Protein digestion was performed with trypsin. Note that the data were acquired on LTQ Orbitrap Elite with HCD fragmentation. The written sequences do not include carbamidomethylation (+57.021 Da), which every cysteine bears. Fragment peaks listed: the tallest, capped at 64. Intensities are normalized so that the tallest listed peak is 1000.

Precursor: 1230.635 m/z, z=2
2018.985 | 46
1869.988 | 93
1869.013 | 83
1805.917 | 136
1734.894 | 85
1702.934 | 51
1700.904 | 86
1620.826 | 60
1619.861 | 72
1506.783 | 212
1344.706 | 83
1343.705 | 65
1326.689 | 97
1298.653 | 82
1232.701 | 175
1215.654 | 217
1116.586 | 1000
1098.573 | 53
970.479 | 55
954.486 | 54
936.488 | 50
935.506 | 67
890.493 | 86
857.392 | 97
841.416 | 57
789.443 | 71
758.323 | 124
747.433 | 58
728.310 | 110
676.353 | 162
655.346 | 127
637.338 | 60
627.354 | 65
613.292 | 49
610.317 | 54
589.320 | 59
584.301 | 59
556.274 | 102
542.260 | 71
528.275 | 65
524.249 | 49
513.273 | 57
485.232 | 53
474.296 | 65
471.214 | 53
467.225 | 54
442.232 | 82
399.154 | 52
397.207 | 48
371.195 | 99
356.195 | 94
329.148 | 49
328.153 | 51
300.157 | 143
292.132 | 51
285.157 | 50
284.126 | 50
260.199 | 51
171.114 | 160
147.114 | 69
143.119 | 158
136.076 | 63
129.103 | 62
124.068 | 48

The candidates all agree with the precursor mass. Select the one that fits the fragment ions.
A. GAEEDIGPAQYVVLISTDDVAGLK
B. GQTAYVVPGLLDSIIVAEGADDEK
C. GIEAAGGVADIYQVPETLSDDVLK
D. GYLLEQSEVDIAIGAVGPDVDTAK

Option C. The matched b and y ions number 2 for A, 1 for B, 23 for C and 1 for D.

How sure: 99%
Fragment ions: 129.103 = y1-H2O+, 136.076 = imm. Y, 143.119 = a2+, 147.114 = y1+, 171.114 = b2+, 260.199 = y2+, 285.157 = internal AGGV, 292.132 = internal YQ, 300.157 = b3+, 328.153 = internal PET, 329.148 = internal EAAG, 371.195 = b4+, 442.232 = b5+, 474.296 = y4+, 556.274 = b7+, 589.320 = y5+, 627.354 = a8+, 637.338 = b8-H2O+, 655.346 = b8+, 676.353 = y6+, 789.443 = y7+, 841.416 = b10+, 890.493 = y8+, 936.488 = b11-H2O+, 954.486 = b11+, 1098.573 = y10-H2O+, 1116.586 = y10+, 1215.654 = y11+, 1326.689 = b14-H2O+, 1343.705 = y12+, 1344.706 = b14+, 1506.783 = y13+, 1619.861 = y14+, 1734.894 = y15+, 1805.917 = y16+